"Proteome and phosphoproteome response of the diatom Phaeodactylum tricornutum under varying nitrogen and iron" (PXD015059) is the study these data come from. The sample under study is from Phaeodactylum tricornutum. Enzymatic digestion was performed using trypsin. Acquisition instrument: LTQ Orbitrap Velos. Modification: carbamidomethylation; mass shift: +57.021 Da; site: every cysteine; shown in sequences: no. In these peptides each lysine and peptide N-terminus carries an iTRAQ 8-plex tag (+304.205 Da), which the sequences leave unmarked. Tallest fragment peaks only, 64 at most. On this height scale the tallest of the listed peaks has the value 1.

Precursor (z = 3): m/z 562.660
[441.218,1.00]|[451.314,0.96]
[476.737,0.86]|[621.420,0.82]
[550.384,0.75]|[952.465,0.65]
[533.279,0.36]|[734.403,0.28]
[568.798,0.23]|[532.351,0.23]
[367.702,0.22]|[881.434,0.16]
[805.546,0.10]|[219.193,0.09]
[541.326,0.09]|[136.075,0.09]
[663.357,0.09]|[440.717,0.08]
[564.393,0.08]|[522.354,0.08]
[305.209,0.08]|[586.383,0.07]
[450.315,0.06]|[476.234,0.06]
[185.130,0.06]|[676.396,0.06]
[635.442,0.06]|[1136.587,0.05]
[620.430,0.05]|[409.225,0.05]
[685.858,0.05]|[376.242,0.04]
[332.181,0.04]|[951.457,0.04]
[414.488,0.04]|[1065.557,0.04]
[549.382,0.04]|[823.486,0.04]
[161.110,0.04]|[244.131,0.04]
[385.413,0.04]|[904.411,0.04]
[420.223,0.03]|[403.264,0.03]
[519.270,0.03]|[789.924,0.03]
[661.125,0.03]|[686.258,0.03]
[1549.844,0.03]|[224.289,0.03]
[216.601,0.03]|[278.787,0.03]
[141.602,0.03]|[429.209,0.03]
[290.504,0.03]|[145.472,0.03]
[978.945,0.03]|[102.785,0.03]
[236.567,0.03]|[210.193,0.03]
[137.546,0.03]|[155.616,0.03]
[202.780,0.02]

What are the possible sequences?
SAEAAM[+15.9949]ALAVK
Chance of being right: 0.99

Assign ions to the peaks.
451.314 y1; 621.420 y3; 550.384 y2; 952.465 b7; 734.403 b5; 881.434 b6; 805.546 y5; 541.326 precursor-CH4SO^3+; 663.357 b4; 305.209 intact tag; 1136.587 b9; 1065.557 b8

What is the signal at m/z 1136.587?
The peak at m/z 1136.587 belongs to b9, i.e. the first 9 residues (SAEAAMALA), charge 1+.

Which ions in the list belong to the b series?
b4, b5, b6, b7, b8 and b9.

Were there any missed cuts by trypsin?
It has none.